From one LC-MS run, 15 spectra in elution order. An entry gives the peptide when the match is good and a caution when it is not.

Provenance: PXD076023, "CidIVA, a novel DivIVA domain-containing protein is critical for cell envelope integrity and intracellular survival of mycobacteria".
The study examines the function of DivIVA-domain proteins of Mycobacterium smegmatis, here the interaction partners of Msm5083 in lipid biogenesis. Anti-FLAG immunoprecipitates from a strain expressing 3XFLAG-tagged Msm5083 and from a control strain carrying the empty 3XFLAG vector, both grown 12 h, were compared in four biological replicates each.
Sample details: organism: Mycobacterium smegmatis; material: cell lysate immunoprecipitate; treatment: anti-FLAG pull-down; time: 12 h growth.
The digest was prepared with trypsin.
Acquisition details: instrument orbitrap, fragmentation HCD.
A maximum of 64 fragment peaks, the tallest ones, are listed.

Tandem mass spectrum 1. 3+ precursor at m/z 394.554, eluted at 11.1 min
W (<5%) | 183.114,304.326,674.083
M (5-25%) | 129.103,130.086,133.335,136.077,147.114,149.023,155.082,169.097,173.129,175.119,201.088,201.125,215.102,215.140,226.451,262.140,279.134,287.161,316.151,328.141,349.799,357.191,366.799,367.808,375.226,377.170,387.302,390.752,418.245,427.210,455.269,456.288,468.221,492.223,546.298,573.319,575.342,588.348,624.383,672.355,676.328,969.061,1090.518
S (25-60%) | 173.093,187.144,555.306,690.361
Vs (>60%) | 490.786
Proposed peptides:
#1 AEAERPAPALR as its M+1 isotope (very high)
Annotation:
y9^2 490.786
a2 173.093
y10^2 555.306
b2 201.088
y6 624.383
y4 456.288
y1 175.119
b5^2 279.134
y8^2 455.269
y10-H2O^2 546.298
y7^2 390.752
int. AER 357.191

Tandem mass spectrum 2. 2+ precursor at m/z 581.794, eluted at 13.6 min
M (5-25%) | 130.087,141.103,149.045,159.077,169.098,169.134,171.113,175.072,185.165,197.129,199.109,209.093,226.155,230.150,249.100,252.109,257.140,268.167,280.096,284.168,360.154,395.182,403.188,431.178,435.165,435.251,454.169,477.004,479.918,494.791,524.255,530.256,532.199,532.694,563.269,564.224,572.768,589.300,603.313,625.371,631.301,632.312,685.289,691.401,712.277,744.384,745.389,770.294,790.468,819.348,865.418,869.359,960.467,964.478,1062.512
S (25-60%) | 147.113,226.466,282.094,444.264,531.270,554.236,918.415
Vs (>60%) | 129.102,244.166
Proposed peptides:
#1 VDDTKPFDPK as its M+1 isotope (very high)
Annotation:
y2 244.166
y1-H2O 129.102
y1 147.113
b8 918.415
y2-H2O 226.155
b4 431.178
y5 603.313
y1-NH3 130.087
y9 1062.512

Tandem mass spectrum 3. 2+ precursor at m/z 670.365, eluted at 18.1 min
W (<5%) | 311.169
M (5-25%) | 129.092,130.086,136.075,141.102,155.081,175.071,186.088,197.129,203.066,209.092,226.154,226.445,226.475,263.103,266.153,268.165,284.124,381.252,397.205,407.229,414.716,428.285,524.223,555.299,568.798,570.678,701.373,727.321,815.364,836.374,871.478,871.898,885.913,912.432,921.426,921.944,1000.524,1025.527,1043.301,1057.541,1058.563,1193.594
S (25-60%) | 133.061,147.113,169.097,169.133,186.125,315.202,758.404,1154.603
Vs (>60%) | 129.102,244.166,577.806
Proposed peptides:
#1 GKPGELGGTDLPAK (very high)
Annotation:
y12^2 577.806
y1-H2O 129.102
y12 1154.603
b2-NH3 169.097
y1 147.113
y3 315.202
y8 758.404
b2 186.125
int. PGE 284.124
y4 428.285
y11 1057.541
y9 871.478
int. PG 155.081
int. PGEL 397.205
b11 1025.527
b10 912.432
y1-NH3 130.086
y12-H2O^2 568.798
int. KP 226.154
y10 1000.524
y7 701.373
b13 1193.594
b3-NH3 266.153
b7-H2O^2 311.169

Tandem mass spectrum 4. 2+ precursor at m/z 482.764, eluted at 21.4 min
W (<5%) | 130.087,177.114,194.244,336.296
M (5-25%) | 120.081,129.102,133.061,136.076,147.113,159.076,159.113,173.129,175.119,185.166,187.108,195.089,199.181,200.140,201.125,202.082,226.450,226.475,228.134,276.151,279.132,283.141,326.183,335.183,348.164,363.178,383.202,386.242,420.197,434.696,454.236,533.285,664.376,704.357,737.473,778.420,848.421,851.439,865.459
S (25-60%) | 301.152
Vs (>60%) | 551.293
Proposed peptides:
#1 VSNLPAGHGL (very high)
Annotation:
y6 551.293
b3 301.152
b3-H2O 283.141
a2 159.113
int. PAGH 363.178
y9 865.459
b2 187.108
y7 664.376
y4 383.202
y3 326.183
int. PAGHG 420.197
int. SN 202.082
y8 778.420
int. NL-CO 200.140
y6^2 276.151
int. NL 228.134
y9-NH3 848.421
y5 454.236
int. GH 195.089

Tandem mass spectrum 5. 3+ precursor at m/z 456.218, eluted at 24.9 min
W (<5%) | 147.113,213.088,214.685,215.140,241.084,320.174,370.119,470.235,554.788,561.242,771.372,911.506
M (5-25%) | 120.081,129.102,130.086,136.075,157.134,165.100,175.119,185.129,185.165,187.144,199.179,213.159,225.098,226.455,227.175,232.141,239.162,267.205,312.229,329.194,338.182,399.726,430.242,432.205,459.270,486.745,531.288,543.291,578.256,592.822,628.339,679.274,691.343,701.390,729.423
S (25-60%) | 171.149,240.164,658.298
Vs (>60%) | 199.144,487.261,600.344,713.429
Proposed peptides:
#1 EELSHLPECPGR (high)
Annotation:
y6 658.298
y3 329.194
y4 432.205
y1 175.119
b5-H2O 578.256
b6-H2O 691.343
y3^2 165.100
y2 232.141
y7 771.372
y10^2 554.788
y5 561.242
b2-H2O 241.084

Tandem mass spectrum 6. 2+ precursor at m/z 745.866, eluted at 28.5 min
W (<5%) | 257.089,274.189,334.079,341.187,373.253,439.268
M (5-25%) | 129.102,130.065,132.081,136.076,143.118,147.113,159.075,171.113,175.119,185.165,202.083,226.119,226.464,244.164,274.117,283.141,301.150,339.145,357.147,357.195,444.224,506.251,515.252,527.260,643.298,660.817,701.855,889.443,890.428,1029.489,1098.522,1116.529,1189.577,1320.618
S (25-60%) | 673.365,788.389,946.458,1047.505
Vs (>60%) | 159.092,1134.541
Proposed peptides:
#1 AVWSTGTN[+0.9840]GQDVVR (very high)
Annotation:
Imm-W 159.092
y11 1134.541
y9 946.458
y10 1047.505
y7 788.389
y6 673.365
y8 889.443
y10-H2O^2 515.252
a2 143.118
y1 175.119
y12 1320.618
b2 171.113
b3 357.195
int. WS 274.117
y10-H2O 1029.489
b4 444.224
int. TG 159.075
y11-H2O 1116.529
b5-H2O 527.260
y12^2 660.817
y3 373.253
y2 274.189

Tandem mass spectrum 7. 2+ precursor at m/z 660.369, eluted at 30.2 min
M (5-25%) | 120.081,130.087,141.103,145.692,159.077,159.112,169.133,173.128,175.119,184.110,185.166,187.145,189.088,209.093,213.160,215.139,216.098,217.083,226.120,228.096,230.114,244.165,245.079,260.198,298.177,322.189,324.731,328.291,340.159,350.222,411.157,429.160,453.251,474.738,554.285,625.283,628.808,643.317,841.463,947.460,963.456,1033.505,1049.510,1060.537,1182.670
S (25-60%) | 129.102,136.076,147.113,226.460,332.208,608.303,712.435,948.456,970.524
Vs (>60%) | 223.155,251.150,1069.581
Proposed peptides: unassigned

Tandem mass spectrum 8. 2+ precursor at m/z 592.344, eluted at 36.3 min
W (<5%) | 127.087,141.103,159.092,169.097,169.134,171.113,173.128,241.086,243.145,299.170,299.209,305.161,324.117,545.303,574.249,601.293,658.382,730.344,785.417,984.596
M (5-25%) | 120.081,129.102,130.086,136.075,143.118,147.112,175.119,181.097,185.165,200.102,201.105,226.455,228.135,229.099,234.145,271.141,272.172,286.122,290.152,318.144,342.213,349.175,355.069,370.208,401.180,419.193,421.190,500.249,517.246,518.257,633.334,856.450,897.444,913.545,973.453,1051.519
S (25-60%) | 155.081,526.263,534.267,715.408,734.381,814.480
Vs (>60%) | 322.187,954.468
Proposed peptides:
#1 GAAAVVGLELGAR (very high)
Annotation:
y8 814.480
y7 715.408
b4 271.141
b3 200.102
y1 175.119
b5 370.208
y9 913.545
a5 342.213
a4 243.145
y6 658.382
y5 545.303

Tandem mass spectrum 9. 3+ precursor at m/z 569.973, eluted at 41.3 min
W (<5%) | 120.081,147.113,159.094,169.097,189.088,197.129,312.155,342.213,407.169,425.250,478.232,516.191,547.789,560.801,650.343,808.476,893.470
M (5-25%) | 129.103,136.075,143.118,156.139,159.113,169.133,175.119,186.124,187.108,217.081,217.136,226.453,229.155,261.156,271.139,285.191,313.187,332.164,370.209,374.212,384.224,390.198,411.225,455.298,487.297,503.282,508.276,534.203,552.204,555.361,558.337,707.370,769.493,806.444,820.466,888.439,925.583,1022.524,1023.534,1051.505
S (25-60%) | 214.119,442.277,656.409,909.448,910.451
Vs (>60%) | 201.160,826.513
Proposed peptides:
#1 PVDVPPPGEYVALGAAR (high)
Annotation:
y6 558.337
Imm-Y 136.075
y4 374.212
y5 487.297
b9 888.439
y1 175.119
a2 169.133
b10 1051.505
b5 508.276
b4 411.225
y8 820.466
b2 197.129
b3 312.155

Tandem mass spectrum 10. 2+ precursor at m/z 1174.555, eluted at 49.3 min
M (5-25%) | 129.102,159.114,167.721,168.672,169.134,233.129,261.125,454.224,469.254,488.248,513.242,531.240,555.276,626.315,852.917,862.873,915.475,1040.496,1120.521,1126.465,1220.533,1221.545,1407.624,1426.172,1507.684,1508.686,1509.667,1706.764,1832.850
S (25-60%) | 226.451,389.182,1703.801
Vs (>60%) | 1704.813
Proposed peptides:
#1 IATETGAPVTWTEEQ[+0.9840]TYFFR (moderate)
Annotation:
y13 1704.813
int. TWT 389.182
y11 1508.686
b7-H2O 626.315
y9 1221.545
y15 1832.850
b6-H2O 555.276
y10 1407.624
y3 469.254
int. VTWT 488.248

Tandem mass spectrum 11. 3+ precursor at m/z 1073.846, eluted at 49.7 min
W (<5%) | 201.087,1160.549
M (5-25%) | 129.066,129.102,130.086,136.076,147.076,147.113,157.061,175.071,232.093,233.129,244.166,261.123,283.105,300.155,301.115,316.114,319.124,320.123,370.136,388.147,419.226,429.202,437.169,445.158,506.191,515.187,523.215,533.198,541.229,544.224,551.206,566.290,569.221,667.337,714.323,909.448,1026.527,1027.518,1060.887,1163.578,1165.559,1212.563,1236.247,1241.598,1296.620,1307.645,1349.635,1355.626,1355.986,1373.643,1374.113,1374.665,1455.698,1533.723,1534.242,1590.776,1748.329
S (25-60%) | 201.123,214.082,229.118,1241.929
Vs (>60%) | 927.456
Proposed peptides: unassigned

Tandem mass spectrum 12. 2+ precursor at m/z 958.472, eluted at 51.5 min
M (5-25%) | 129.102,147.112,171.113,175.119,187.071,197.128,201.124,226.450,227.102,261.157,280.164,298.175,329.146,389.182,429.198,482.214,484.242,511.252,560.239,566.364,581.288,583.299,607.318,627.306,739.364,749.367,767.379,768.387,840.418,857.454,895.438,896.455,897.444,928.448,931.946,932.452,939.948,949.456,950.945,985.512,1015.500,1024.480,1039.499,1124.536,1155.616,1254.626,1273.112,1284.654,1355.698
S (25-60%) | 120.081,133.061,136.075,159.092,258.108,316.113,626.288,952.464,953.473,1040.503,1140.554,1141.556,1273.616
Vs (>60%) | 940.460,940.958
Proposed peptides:
#1 ADELMAEAVQHLFQAGGK as its M+1 isotope (very high)
Annotation:
b3 316.113
Imm-F 120.081
y13 1355.698
b4 429.198
y1-H2O 129.102
y6 607.318
y3 261.157
y11 1155.616
y1 147.112
b2 187.071
y8 857.454
prec-NH3^2 949.456
b5 560.239
y12 1284.654
y9 985.512

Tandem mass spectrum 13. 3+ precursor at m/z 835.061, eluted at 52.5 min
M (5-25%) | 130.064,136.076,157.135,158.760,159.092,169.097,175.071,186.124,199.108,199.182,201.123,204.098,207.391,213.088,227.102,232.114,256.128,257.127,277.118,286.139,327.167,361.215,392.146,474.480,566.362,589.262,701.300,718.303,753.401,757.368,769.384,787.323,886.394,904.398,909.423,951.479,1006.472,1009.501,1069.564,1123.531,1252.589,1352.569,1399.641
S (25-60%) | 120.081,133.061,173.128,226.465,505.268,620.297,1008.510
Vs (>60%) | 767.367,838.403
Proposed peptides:
#1 SIPASAFDESVFEDGLAFDGSSVR (high)
Annotation:
y7 767.367
y8 838.403
y6 620.297
Imm-F 120.081
a2 173.128
y5 505.268
y10 1008.510
int. FE 277.118
b2 201.123
int. PA 169.097
y11 1123.531
y9 951.479
y12 1252.589
y13 1399.641
int. PASAFD 589.262
int. DGL 286.139
int. PASA 327.167
int. SS 175.071
int. PAS 256.128
int. FDE 392.146
y3 361.215

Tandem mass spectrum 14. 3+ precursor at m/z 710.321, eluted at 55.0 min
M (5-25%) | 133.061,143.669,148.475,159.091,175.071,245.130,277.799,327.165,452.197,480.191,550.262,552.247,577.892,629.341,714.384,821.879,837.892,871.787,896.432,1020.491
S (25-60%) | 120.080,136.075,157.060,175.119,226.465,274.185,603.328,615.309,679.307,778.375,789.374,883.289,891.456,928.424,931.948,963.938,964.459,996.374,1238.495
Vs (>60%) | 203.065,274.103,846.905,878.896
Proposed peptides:
#1 SDAVDDEELIELVEM[+15.9949]EVR + a sodium ion in place of a proton (+21.982 Da) (site open) (high)
Annotation:
y14^2 878.896
b3 274.103
b2 203.065
y15^2 928.424
y6 778.375
y5 679.307
y16^2 963.938
b9 996.374
y16-CH4SO^2 931.948
b8 883.289
y5-CH4SO 615.309
y1 175.119
y2 274.185
b11 1238.495
y7 891.456
a2 175.071
y4 550.262
y15-CH4SO^2 896.432
y8 1020.491

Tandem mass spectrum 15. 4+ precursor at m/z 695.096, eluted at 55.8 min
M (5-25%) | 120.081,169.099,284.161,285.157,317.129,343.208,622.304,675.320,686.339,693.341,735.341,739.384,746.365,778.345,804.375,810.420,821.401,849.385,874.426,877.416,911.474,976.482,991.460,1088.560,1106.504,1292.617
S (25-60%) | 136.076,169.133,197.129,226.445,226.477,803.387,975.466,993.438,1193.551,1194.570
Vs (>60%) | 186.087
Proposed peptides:
#1 ANVPASMVEYVIMGQVLTAGAGQM[+15.9949]PAR (high)
Annotation:
b2 186.087
Imm-Y 136.076
y8 803.387
y10 975.466
y9 874.426
b3 285.157
y6 675.320
y8-CH4SO 739.384
y3 343.208
y11 1088.560
y7 746.365
y9-CH4SO 810.420
int. MGQ 317.129
y10-CH4SO 911.474